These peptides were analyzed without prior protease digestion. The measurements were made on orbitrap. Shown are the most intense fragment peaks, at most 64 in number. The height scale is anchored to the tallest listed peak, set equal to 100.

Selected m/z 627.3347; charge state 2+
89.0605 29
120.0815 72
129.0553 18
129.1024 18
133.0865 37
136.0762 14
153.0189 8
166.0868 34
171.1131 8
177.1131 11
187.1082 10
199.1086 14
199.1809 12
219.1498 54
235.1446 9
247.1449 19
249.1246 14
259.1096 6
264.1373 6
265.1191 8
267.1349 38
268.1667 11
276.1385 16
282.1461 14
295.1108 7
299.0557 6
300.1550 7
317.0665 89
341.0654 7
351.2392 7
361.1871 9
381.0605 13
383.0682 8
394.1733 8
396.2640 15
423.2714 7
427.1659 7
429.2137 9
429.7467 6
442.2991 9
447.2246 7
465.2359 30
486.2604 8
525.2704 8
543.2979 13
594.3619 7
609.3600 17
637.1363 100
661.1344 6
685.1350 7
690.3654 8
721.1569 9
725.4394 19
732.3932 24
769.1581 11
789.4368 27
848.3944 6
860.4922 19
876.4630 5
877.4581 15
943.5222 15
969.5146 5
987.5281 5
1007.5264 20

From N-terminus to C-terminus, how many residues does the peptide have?
11 amino acid residues.

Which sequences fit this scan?
VFM[+15.9949]KPGLPTTF
Confidence: 99%

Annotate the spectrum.
166.0868,y1+
267.1349,y2+
465.2359,y4+
732.3932,y7+
860.4922,y8+
1007.5264,y9+
247.1449,b2+
789.4368,b7+
987.5281,b9+
249.1246,y2-H2O+
447.2246,y4-H2O+
943.5222,y9-CH4SO+
725.4394,b7-CH4SO+
219.1498,a2+
268.1667,internal-PGL
282.1461,internal-PTT-H2O
300.1550,internal-PTT
396.2640,internal-KPGL
120.0815,Imm-F

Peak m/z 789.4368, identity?
The peak at m/z 789.4368 comes from b7+, that is, the first 7 residues (VFMKPGL), charge 1+.

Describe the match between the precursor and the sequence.
The calculated m/z equals 627.3336; accordingly, the error equals +1.8 ppm.

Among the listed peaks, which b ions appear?
b2, b7 and b9.

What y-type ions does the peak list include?
y1, y2, y4, y7, y8 and y9.